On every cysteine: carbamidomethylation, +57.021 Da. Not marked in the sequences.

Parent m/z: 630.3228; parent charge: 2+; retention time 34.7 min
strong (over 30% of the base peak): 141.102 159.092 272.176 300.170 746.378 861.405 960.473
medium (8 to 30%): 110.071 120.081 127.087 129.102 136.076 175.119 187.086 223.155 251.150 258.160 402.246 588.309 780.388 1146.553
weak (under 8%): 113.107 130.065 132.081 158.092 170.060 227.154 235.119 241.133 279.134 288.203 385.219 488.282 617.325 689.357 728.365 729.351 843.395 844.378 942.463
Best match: IWVDGTGENLR
ID confidence: 99%
Close rivals: none
PTMs: none
Formula: C55H86N16O18
Calculated mass: 1258.6306 Da
Error: +0.4 ppm
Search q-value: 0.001
Protein: Glutamine synthetase (O3P69_012085, A0AAW0TCJ6)
Position in protein: 171-181
Protein's organism: Scylla paramamosain
Peak identities: [(158.09, "y_1-NH3"), (159.09, "imm. W"), (175.12, "y_1"), (272.18, "a_2"), (288.20, "y_2"), (300.17, "b_2"), (385.22, "y_3-NH3"), (402.25, "y_3"), (588.31, "y_5"), (689.36, "y_6"), (728.37, "y_7-H2O"), (729.35, "b_7"), (746.38, "y_7"), (843.40, "y_8-H2O"), (844.38, "y_8-NH3"), (861.41, "y_8"), (942.46, "y_9-H2O"), (960.47, "y_9"), (1146.55, "y_10")]

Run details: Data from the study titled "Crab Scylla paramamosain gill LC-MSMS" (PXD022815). The analysed material came from Scylla paramamosain. The peptides result from digestion with trypsin. Tandem mass spectra were obtained on Orbitrap Fusion Lumos by means of HCD fragmentation.